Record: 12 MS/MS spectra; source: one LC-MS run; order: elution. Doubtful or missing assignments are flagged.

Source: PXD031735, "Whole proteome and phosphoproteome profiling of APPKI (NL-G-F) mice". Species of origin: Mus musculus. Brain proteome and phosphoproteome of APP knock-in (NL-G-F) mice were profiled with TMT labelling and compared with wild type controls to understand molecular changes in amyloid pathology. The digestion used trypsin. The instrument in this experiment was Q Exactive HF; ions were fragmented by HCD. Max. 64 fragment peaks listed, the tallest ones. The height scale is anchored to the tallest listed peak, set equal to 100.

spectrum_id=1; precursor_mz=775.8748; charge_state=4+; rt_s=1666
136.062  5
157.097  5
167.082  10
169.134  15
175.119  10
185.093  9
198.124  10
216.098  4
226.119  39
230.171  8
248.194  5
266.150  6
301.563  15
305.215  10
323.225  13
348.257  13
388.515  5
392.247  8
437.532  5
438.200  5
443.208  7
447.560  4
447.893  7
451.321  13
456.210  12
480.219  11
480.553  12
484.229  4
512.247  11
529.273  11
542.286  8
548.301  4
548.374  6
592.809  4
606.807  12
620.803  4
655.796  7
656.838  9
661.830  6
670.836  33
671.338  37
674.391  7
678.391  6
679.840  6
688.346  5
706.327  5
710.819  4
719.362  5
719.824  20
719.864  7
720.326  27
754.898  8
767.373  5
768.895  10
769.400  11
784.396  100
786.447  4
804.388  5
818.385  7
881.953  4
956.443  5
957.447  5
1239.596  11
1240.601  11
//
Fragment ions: y1 at 175.119, y4 at 529.273, y7 at 784.396, y9 at 956.443, y12 at 1239.596, b1 at 392.247, b9^2+ at 655.796, b9^3+ at 437.532, b10^2+ at 719.824, b10^3+ at 480.219, y4-17 at 512.247, y7-17 at 767.373, b4-18 at 674.391, b8-98^2+ at 542.286, b9-98^2+ at 606.807, b10-98^2+ at 670.836, b10-18^2+ at 710.819, b11-98^2+ at 719.362, b12-98^2+ at 768.895, internal-VG at 157.097, internal-PS-18 at 167.082, internal-PS at 185.093, internal-QP-28 at 198.124, internal-QP at 226.119, internal-PSVGD at 456.210, whole tag at 305.215, b10^3+ isotope at 480.553, b10-98^2+ isotope at 671.338, b11-98^2+ isotope at 719.864, b10^2+ isotope at 720.326, b12-98^2+ isotope at 769.400, y9 isotope at 957.447, y12 isotope at 1240.601
Suggested sequence: [TMTpro]-SRGSGHS[Phospho]QEQPVPQPSVGDPSAPQER via the M+2 peak
Confidence: 0.50
Alternative assignments: [TMTpro]-SRGS[Phospho]GHSQEQPVPQPSVGDPSAPQER via the M+2 peak (0.35)
Protein's organism: Mus musculus

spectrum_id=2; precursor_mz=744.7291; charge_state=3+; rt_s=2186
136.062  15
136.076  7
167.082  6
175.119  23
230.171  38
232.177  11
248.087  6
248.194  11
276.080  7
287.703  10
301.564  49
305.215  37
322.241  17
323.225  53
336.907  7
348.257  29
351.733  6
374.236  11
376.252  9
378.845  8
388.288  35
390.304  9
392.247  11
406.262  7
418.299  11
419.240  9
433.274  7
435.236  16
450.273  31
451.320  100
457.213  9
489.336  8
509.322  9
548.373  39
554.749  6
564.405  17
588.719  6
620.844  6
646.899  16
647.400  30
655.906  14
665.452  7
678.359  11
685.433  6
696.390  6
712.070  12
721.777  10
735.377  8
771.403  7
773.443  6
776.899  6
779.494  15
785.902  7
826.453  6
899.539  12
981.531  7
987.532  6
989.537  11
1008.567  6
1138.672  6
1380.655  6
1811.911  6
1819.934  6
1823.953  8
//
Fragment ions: y1 at 451.320, y2 at 564.405, y3 at 665.452, y4 at 779.494, y6 at 1008.567, b1 at 418.299, b2^2+ at 287.703, b3^2+ at 351.733, b3-17 at 685.433, b5-98 at 899.539, b5-98^2+ at 450.273, a1 at 390.304, whole tag at 305.215
Suggested sequence: [TMTpro]-IRQQS[Phospho]PENDNTIK[TMTpro] via the M+1 peak
Confidence: 0.95
Intensity explained: 29%
Protein's organism: Mus musculus
Residues the ladder does not order: Q4-E7, N8-D9

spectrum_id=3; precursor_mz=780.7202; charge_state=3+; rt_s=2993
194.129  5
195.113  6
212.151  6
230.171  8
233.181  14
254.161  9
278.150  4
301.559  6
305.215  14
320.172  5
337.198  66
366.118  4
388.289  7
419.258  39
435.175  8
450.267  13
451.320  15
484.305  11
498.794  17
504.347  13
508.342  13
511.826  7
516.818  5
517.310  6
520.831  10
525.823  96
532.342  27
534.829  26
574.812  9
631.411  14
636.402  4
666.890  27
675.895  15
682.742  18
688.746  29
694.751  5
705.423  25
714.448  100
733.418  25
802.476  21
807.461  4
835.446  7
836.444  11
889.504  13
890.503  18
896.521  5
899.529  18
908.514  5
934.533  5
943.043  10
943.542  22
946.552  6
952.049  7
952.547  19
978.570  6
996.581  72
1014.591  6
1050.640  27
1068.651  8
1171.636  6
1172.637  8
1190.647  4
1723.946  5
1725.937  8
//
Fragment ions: y1 at 451.320, y2 at 508.342, y3 at 636.402, b1 at 419.258, b2 at 532.342, b3 at 631.411, y4-98 at 705.423, y5-98 at 802.476, y6-98 at 899.529, y6-98^2+ at 450.267, y7-98 at 996.581, y7-98^2+ at 498.794, b4-98 at 714.448, b6-98^2+ at 484.305, b7-98^2+ at 574.812, a2 at 504.347, internal-T[Phospho]PR at 435.175, whole tag at 305.215
Suggested sequence: [TMTpro]-NIVT[Phospho]PRT[Phospho]PPPS[Phospho]QGK[TMTpro]
Confidence: 0.95
Intensity explained: 41%
Protein's organism: Mus musculus
Residues the ladder does not order: T4-S11

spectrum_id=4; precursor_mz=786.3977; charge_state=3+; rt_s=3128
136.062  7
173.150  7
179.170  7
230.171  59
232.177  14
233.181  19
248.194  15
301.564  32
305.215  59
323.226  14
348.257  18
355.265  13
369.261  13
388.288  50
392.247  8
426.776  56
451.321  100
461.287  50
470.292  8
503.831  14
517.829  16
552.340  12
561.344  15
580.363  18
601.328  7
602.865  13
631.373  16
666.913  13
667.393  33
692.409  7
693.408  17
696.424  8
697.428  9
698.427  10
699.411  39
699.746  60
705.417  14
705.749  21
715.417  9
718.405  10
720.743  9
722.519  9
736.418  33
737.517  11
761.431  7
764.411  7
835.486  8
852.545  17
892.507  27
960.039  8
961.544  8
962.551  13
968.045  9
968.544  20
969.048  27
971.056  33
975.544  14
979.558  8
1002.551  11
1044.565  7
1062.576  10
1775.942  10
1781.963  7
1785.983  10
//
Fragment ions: y1 at 451.321, y2 at 580.363, y3 at 667.393, b1 at 737.517, b1^2+ at 369.261, b2 at 852.545, b2^2+ at 426.776, y4-98 at 736.418, y5-98 at 835.486, y6-98 at 892.507, b3-98^2+ at 461.287, b4-98^2+ at 517.829, b5-98^2+ at 561.344, b5-18^2+ at 601.328, whole tag at 305.215
Suggested sequence: [TMTpro]-K[TMTpro]DS[Phospho]LSM[Oxidation]GVS[Phospho]SEK[TMTpro] via the M+1 peak
Confidence: 0.90
Alternative assignments: [TMTpro]-K[TMTpro]DSLS[Phospho]M[Oxidation]GVS[Phospho]SEK[TMTpro] via the M+1 peak (0.10)
Intensity explained: 38%
Protein's organism: Mus musculus
Residues the ladder does not order: S3-S9

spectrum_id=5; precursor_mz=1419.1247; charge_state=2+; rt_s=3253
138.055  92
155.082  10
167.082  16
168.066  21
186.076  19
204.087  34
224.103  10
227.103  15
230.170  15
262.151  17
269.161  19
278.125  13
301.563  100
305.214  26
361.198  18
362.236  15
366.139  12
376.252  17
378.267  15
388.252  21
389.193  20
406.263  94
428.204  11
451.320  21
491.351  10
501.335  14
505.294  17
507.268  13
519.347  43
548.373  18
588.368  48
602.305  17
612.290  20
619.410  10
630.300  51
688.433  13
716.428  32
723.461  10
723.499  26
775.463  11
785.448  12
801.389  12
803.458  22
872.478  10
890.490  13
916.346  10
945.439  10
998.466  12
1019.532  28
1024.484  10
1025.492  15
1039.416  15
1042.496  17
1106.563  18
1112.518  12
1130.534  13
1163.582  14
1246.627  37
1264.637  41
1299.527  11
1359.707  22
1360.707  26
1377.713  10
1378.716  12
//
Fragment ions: y2 at 262.151, b1 at 376.252, b2 at 505.294, b5 at 890.490, b5-18 at 872.478, whole tag at 305.214
Suggested sequence: [TMTpro]-AERQTRTM[Oxidation]DS[Phospho]AQYAEFC[Carbamidomethyl]ESR via the M+1 peak
Confidence: 0.40
Alternative assignments: [TMTpro]-AERQTRT[Phospho]M[Oxidation]DSAQYAEFC[Carbamidomethyl]ESR via the M+1 peak (0.05)

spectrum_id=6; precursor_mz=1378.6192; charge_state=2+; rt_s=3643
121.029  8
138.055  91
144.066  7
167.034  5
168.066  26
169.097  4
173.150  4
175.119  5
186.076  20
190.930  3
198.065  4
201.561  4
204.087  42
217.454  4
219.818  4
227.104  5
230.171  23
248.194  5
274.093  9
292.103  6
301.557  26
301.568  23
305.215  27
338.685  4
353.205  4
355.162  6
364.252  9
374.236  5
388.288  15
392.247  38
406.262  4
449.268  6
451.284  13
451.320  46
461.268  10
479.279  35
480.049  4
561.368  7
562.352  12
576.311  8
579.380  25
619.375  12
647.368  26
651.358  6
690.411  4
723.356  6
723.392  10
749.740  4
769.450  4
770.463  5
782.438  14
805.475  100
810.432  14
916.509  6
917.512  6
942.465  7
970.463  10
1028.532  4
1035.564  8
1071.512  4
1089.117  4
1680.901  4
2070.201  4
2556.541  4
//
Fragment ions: y1 at 451.320, y2 at 579.380, y4 at 805.475, y6 at 1035.564, b1 at 392.247, b2 at 479.279, b4 at 647.368, b5 at 810.432, b6 at 970.463, b7 at 1071.512, y2-18 at 561.368, y2-17 at 562.352, y3-18 at 690.411, y5-18 at 916.509, b2-18 at 461.268, a1 at 364.252, a2 at 451.284, a4 at 619.375, a5 at 782.438, a6 at 942.465, internal-PA at 169.097, internal-EP at 227.104, internal-PEQ at 355.162, whole tag at 305.215, y5-18 isotope at 917.512
Suggested sequence: [TMTpro]-SSPAYC[Carbamidomethyl]TS[Phospho]SS[Phospho]DITEPEQK[TMTpro] via the M+1 peak
Confidence: 0.35
Alternative assignments: [TMTpro]-SSPAYC[Carbamidomethyl]TS[Phospho]S[Phospho]SDITEPEQK[TMTpro] via the M+1 peak (0.25); [TMTpro]-SSPAYC[Carbamidomethyl]TSS[Phospho]S[Phospho]DITEPEQK[TMTpro] via the M+1 peak (0.20)
Protein's organism: Mus musculus

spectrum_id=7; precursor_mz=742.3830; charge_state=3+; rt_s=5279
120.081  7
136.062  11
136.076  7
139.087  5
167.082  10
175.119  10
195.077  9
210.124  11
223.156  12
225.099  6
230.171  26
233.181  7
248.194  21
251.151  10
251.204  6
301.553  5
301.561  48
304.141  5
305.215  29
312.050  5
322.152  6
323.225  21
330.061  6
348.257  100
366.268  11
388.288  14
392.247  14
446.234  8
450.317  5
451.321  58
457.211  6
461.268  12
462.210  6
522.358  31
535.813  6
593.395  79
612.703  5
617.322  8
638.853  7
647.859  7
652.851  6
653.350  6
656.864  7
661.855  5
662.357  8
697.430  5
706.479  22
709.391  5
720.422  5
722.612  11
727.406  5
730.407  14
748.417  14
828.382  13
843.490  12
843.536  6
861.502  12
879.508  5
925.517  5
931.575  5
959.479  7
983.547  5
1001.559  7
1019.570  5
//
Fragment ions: y1 at 451.321, y2 at 522.358, y3 at 593.395, y4 at 706.479, y5 at 843.536, b1 at 392.247, b6 at 959.479, y11-98^2+ at 697.430, b2-98 at 461.268, b5-98 at 748.417, b5-18 at 828.382, b6-98 at 861.502, b8-98 at 1019.570, p-98^3+ at 709.391, whole tag at 305.215
Suggested sequence: [TMTpro]-SS[Phospho]SSLLASPS[Phospho]HIAAK[TMTpro] via the M+1 peak
Confidence: 0.30
Alternative assignments: [TMTpro]-SSS[Phospho]SLLASPS[Phospho]HIAAK[TMTpro] via the M+1 peak (0.25); [TMTpro]-SS[Phospho]SSLLAS[Phospho]PSHIAAK[TMTpro] via the M+1 peak (0.15); [TMTpro]-SSS[Phospho]SLLAS[Phospho]PSHIAAK[TMTpro] via the M+1 peak (0.10)
Protein's organism: Mus musculus

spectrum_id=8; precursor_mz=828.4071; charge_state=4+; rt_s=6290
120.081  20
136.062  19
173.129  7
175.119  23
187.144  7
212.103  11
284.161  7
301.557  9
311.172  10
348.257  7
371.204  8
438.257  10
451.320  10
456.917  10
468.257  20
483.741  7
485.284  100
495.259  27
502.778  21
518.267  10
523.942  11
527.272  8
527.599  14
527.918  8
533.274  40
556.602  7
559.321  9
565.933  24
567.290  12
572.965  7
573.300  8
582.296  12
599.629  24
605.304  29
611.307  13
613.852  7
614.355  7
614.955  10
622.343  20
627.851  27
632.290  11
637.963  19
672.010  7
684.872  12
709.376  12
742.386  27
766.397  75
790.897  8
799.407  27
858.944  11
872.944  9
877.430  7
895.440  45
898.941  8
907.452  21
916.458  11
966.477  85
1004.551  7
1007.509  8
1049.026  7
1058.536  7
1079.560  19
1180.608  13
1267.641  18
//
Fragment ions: y1 at 175.119, y4 at 485.284, y5 at 622.343, y6 at 709.376, y7 at 766.397, y8 at 895.440, y9 at 966.477, y9^2+ at 483.741, y10 at 1079.560, y11 at 1180.608, y12 at 1267.641, b10^3+ at 527.918, b11^3+ at 565.933, b12^3+ at 614.955, y3-17 at 371.204, y4-17 at 468.257, y8-18 at 877.430, y11-17^2+ at 582.296, b5-98^2+ at 438.257, b6-98 at 1004.551, b6-98^2+ at 502.778, b7-98^2+ at 559.321, b8-98^2+ at 627.851, b9-98^2+ at 684.872, b10-98^2+ at 742.386, b11-98^2+ at 799.407, b12-98^2+ at 872.944, b13-98^2+ at 916.458, internal-PN at 212.103, internal-PNV at 311.172, imm F at 120.081
Suggested sequence: [TMTpro]-FRT[Phospho]PSELHNDNFSLSTIAEGSHPNVR via the M+1 peak
Confidence: 0.70
Alternative assignments: [TMTpro]-FRTPS[Phospho]ELHNDNFSLSTIAEGSHPNVR via the M+1 peak (0.25)
Protein's organism: Mus musculus

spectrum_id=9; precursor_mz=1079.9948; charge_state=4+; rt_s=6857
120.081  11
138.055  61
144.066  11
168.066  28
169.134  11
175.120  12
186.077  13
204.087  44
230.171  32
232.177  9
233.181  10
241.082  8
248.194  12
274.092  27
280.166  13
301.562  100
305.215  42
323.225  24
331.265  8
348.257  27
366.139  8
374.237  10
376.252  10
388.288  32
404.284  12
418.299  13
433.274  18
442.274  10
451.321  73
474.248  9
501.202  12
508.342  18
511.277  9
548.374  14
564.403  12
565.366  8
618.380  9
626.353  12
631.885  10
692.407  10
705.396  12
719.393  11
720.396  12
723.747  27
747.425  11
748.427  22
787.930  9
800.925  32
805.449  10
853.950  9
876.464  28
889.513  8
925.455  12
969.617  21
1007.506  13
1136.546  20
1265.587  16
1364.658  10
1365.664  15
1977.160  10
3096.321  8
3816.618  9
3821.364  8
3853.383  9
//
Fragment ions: y1 at 451.321, y4 at 889.513, b1 at 376.252, b3 at 618.380, b4 at 747.425, b5 at 876.464, b6 at 1007.506, b7 at 1136.546, b8 at 1265.587, b9 at 1364.658, a1 at 348.257, imm F at 120.081, whole tag at 305.215, b4 isotope at 748.427, b9 isotope at 1365.664
Suggested sequence: [TMTpro]-AELEEMEEVHPS[Phospho]DEEEEETK[TMTpro]AES[Phospho]FYQK[TMTpro] via the M+2 peak
Confidence: 0.40
Alternative assignments: [TMTpro]-AELEEMEEVHPSDEEEEET[Phospho]K[TMTpro]AES[Phospho]FYQK[TMTpro] via the M+2 peak (0.30); [TMTpro]-AELEEMEEVHPS[Phospho]DEEEEET[Phospho]K[TMTpro]AESFYQK[TMTpro] via the M+2 peak (0.20)
Protein's organism: Mus musculus

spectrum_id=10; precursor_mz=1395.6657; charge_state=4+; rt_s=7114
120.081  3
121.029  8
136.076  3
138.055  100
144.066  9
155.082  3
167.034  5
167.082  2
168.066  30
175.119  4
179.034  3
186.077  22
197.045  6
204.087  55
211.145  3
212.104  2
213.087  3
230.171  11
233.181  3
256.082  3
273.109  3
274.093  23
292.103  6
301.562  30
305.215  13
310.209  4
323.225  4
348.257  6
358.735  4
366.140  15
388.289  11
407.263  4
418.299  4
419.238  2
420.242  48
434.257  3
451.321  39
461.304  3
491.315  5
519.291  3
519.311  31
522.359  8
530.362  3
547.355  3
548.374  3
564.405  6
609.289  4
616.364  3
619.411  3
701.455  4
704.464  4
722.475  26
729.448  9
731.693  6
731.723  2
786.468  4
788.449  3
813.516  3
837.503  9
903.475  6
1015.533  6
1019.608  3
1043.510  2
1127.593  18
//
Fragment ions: y1 at 451.321, y2 at 564.405, y4 at 722.475, y5 at 837.503, b1 at 420.242, b2 at 519.311, b3 at 616.364, b4 at 729.448, b5 at 786.468, b8 at 1127.593, b13^2+ at 1015.533, y4-18 at 704.464, y7-98 at 1019.608, a2 at 491.315, a4 at 701.455, internal-PLGPED at 609.289, internal-PK[TMTpro]EE at 788.449, internal-PK[TMTpro]EED at 903.475, imm F at 120.081, imm Y at 136.076, whole tag at 305.215
Suggested sequence: [TMTpro]-DVPLGPEDPK[TMTpro]EEDGSFDYS[Phospho]DEDNK[TMTpro]PLQGS[Phospho]QTS[Phospho]LDGTIK[TMTpro]
Confidence: 0.10
Alternative assignments: [TMTpro]-DVPLGPEDPK[TMTpro]EEDGS[Phospho]FDYSDEDNK[TMTpro]PLQGS[Phospho]QTS[Phospho]LDGTIK[TMTpro] (0.10); [TMTpro]-DVPLGPEDPK[TMTpro]EEDGS[Phospho]FDYS[Phospho]DEDNK[TMTpro]PLQGSQTS[Phospho]LDGTIK[TMTpro] (0.10); [TMTpro]-DVPLGPEDPK[TMTpro]EEDGSFDYS[Phospho]DEDNK[TMTpro]PLQGSQT[Phospho]S[Phospho]LDGTIK[TMTpro] (0.05)

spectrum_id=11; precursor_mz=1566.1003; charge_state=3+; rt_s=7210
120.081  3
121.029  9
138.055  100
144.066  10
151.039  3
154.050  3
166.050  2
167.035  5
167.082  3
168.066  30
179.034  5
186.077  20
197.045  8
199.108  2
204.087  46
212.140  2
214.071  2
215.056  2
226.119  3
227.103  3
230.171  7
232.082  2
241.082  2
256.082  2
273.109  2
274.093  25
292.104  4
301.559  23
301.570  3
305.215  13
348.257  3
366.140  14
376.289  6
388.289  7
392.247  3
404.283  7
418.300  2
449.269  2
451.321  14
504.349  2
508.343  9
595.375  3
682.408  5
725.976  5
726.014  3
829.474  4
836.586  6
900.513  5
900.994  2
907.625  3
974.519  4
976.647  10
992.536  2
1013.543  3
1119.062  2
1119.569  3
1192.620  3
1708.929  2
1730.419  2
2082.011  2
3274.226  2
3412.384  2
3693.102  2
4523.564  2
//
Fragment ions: y1 at 451.321, y2 at 508.343, y3 at 595.375, y4 at 682.408, y5 at 829.474, y6 at 900.513, y8 at 1192.620, b1 at 404.283, b2 at 836.586, b3 at 907.625, b4-98 at 976.647, a1 at 376.289, imm F at 120.081, whole tag at 305.215
Suggested sequence: [TMTpro]-VK[TMTpro]AS[Phospho]PIT[Phospho]N[Deamidated]DGEDEFVPSDGLDK[TMTpro]DEYAFSSGK[TMTpro] via the M+1 peak
Confidence: 0.40
Alternative assignments: [TMTpro]-VK[TMTpro]AS[Phospho]PITNDGEDEFVPS[Phospho]DGLDK[TMTpro]DEYAFSSGK[TMTpro] via the M+2 peak (0.30); [TMTpro]-VK[TMTpro]AS[Phospho]PIT[Phospho]NDGEDEFVPSDGLDK[TMTpro]DEYAFSSGK[TMTpro] via the M+2 peak (0.15)
Protein's organism: Mus musculus

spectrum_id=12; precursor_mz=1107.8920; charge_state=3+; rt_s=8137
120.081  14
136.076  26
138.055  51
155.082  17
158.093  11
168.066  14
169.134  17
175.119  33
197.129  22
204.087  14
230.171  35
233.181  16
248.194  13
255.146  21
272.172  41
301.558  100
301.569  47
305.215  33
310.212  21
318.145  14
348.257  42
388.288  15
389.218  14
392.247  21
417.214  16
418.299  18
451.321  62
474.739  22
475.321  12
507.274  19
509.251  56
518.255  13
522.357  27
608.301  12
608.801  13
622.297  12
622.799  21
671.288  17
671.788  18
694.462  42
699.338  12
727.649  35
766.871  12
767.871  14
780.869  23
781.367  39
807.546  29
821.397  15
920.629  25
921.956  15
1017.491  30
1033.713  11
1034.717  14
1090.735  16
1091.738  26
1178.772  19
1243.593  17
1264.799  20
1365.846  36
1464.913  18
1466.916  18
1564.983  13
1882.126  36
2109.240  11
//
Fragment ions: y1 at 175.119, y2 at 272.172, y6 at 694.462, y7 at 807.546, y8 at 920.629, y9 at 1033.713, y10 at 1090.735, y12 at 1264.799, y13 at 1365.846, y14 at 1464.913, b1 at 392.247, b2 at 507.274, y1-17 at 158.093, y2-17 at 255.146, b6-98^2+ at 474.739, b9-98^2+ at 671.288, internal-LPV at 310.212, internal-PGY at 318.145, internal-PGYV at 417.214, imm Y at 136.076, whole tag at 305.215, b9-98^2+ isotope at 671.788, y9 isotope at 1034.717, y10 isotope at 1091.738
Suggested sequence: [TMTpro]-SDS[Phospho]RSES[Phospho]PEPGYVVTSSGLLLPVLLPR via the M+2 peak
Confidence: 0.45
Alternative assignments: [TMTpro]-SDSRS[Phospho]ES[Phospho]PEPGYVVTSSGLLLPVLLPR via the M+2 peak (0.35); [TMTpro]-SDSRS[Phospho]ESPEPGY[Phospho]VVTSSGLLLPVLLPR via the M+2 peak (0.05)
Protein's organism: Mus musculus